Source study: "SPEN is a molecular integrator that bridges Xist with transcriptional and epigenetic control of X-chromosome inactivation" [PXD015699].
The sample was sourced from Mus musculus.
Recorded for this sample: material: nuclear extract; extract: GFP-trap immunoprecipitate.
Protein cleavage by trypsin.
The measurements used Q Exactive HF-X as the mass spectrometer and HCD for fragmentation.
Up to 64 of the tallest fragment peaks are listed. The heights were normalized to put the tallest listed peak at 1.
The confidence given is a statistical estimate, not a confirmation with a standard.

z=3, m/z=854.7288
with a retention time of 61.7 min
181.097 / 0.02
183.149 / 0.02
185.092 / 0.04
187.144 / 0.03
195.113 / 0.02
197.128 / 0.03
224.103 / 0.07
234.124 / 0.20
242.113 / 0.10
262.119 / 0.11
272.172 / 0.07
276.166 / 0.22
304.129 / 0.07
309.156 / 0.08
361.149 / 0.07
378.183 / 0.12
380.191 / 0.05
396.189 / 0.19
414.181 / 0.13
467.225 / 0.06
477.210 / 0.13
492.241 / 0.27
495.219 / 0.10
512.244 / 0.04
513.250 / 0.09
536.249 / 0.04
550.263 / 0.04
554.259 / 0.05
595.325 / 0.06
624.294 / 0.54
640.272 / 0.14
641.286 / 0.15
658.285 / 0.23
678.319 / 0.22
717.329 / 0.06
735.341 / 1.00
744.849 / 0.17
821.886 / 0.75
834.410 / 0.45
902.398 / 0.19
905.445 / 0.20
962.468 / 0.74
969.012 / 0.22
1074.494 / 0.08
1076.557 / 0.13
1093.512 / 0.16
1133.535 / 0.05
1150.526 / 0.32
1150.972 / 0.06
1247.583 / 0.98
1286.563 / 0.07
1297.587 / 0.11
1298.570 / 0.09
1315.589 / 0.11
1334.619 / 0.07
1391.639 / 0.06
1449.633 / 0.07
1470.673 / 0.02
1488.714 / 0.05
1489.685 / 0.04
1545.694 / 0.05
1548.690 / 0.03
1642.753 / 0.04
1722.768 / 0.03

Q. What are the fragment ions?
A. 276.166 y2; 492.241 y4; 678.319 y5; 735.341 y6; 834.410 y7; 905.445 y8; 962.468 y9; 1093.512 y10; 1150.526 y11; 1247.583 y12; 624.294 y12 2+; 1334.619 y13; 1391.639 y14; 744.849 y15 2+; 1545.694 y16; 1642.753 y17; 821.886 y17 2+; 1074.494 b12; 1315.589 b15; 717.329 y6-H2O; 1470.673 y15-H2O; 658.285 b7-NH3; 902.398 b10-H2O; 1297.587 b15-H2O; 1298.570 b15-NH3; 185.092 internal-SP; 224.103 internal-PGS-H2O; 242.113 internal-PGS; 309.156 internal-PGPG; 396.189 internal-PGPGS; 414.181 internal-PGMGA; 513.250 internal-PGMGAV

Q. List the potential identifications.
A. YSNGPGVSGTPGPGSPGMGAVGWSETR
Posterior probability: 99%
Not ruled out: n/a
Looks chimeric with: NFTMDTESSVYNFEGEDYREK (3+, m/z 854.36): 262.119 b2; 1286.563 y10; 1449.633 y11; 1548.690 y12; 1722.768 y14